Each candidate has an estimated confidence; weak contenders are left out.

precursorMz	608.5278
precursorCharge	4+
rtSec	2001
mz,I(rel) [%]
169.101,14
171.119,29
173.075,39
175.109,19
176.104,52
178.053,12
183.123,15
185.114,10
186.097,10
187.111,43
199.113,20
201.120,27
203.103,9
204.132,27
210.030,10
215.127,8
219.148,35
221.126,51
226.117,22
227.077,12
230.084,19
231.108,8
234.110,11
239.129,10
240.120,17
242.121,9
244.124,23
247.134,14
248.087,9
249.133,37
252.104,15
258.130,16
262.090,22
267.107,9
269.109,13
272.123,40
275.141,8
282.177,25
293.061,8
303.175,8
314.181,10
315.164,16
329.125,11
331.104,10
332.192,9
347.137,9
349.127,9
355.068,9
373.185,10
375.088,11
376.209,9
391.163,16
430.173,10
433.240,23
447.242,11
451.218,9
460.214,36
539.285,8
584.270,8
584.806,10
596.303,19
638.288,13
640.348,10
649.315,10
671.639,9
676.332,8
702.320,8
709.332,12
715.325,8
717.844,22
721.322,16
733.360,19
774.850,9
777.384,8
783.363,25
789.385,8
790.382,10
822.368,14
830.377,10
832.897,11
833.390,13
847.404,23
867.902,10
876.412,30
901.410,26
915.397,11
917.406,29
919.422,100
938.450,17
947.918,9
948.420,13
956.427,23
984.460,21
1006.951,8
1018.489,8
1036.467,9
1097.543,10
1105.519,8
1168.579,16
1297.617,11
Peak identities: no ion series assigned
Best hit: unknown
Observed mass: 2430.082 Da

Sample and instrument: Species of origin: Mus musculus. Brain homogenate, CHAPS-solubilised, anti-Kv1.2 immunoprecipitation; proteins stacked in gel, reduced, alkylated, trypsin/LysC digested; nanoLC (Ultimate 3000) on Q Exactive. Experimental condition: extract: anti-Kv1.2 immunoprecipitate (CHAPS-solubilised). The proteins had been digested by trypsin. Instrument | Q Exactive.